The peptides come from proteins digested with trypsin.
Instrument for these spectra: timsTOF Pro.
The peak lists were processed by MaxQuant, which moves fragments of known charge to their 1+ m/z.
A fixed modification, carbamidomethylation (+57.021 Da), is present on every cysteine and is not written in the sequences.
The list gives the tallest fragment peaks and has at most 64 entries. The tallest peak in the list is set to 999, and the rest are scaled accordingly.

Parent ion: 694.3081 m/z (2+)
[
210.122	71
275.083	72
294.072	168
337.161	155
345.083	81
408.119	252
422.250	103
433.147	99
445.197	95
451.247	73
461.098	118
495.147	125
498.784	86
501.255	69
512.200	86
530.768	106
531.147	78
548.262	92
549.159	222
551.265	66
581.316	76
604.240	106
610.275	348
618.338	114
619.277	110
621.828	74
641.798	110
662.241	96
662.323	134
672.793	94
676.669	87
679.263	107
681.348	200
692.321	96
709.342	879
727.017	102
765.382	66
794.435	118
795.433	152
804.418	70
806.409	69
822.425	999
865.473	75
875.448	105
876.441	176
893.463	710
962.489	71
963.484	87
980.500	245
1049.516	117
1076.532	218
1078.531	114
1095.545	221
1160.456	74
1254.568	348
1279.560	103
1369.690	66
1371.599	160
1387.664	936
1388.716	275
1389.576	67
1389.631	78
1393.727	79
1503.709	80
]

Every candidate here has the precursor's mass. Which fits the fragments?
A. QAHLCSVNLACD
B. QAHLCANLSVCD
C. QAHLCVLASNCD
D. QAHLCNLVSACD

C (QAHLCVLASNCD). Count of matched b and y ions: 4 for A, 4 for B, 11 for C and 4 for D.

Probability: 0.99
Fragment ions: 275.083 = int NC, 294.072 = y2, 337.161 = b3, 408.119 = y3, 433.147 = int ASNC, 495.147 = y4, 549.159 = y5-NH3, 610.275 = b5, 619.277 = b11-NH3(2+), 662.241 = y6-NH3, 679.263 = y6, 681.348 = a6, 692.321 = b6-NH3, 709.342 = b6, 794.435 = a7, 804.418 = b7-H2O, 822.425 = b7, 865.473 = a8, 875.448 = b8-H2O, 876.441 = b8-NH3, 893.463 = b8, 962.489 = b9-H2O, 980.500 = b9, 1076.532 = b10-H2O, 1254.568 = b11